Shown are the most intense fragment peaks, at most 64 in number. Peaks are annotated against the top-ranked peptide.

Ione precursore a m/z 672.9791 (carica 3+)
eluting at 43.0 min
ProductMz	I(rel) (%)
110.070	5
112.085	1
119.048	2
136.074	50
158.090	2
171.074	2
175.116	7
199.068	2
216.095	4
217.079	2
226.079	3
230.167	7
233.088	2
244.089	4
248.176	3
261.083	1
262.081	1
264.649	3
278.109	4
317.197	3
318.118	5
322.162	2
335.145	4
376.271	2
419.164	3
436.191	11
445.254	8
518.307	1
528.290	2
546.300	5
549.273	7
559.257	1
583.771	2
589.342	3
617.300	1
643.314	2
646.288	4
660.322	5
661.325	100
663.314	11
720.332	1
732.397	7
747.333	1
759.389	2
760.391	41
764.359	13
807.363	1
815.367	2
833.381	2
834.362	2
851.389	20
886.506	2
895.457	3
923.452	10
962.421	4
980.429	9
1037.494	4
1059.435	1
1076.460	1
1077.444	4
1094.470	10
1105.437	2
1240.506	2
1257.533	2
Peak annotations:
y(1)+ +R	175.116
y(2)+ +C[Carbamidomethyl]	335.145
y(3)+ +T	436.191
y(4)+ +L	549.273
y(5)+ +N	663.314
y(6)+ +T	764.359
y(7)+ +S	851.389
y(8)+ +E	980.429
y(9)+ +N	1094.470
y(10)+ +Y	1257.533
b(1)+ +[TMT6plex]-S	317.197
b(2)+ +Q	445.254
b(3)+ +T	546.300
b(4)+ +D	661.325
b(5)+ +V	760.391
b(6)+ +Y	923.452
b(7)+ +N	1037.494
y(1)-NH3+	158.090
y(2)-NH3+	318.118
y(3)-NH3+	419.164
y(5)-NH3+	646.288
y(6)-NH3+	747.333
y(7)-H2O+	833.381
y(7)-NH3+	834.362
y(8)-H2O+	962.421
y(9)-H2O+	1076.460
y(9)-NH3+	1077.444
y(10)-NH3+	1240.506
b(3)-H2O+	528.290
b(4)-H2O+	643.314
a(3)+	518.307
a(5)+	732.397
a(6)+	895.457
int(TD-H2O)	199.068
int(TN)	216.095
int(TD)	217.079
int(NE-H2O)	226.079
int(NE)	244.089
int(TC[Carbamidomethyl])	262.081
int(YN)	278.109
immonium R-NH3	112.085
immonium Y	136.074
whole tag	230.167
Ranked matches: {"[TMT6plex]-SQTDVYNESTNLTC[Carbamidomethyl]R": "very strong, 99%"}
Monoisotopic mass: 2015.9421 Da
Error: -13.2 ppm
Explained intensity: 89%
From protein: Spastin (Spast, Q9QYY8)
Position in protein: 205-219
Organism: Mus musculus

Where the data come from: Sample: Mus musculus. The digesting enzyme was trypsin. Data were collected with HCD fragmentation on Orbitrap Exploris 240.